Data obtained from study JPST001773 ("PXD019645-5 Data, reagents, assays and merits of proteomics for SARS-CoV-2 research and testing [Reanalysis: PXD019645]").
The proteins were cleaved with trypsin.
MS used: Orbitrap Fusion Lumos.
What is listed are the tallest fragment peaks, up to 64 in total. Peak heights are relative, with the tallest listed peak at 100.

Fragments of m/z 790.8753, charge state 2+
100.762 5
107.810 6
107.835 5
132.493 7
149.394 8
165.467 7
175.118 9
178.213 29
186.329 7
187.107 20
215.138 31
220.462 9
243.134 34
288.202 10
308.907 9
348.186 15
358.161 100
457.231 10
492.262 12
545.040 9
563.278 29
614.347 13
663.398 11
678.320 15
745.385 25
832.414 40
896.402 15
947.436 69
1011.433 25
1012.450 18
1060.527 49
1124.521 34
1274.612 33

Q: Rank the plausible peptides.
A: LEDVLDSMWGM(+15.99)LR (confidence 0.95); or LEDVLDSM(+15.99)WGMLR (confidence 0.05)
These differ only in where the modification sits.

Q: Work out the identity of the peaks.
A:
m/z 175.118: y1
m/z 215.138: a2
m/z 243.134: b2
m/z 288.202: y2
m/z 358.161: b3
m/z 457.231: b4
m/z 492.262: y4
m/z 745.385: y6-CH4SO
m/z 832.414: y7-CH4SO
m/z 896.402: y7
m/z 947.436: y8-CH4SO
m/z 1011.433: y8
m/z 1060.527: y9-CH4SO
m/z 1124.521: y9
m/z 1274.612: y11-CH4SO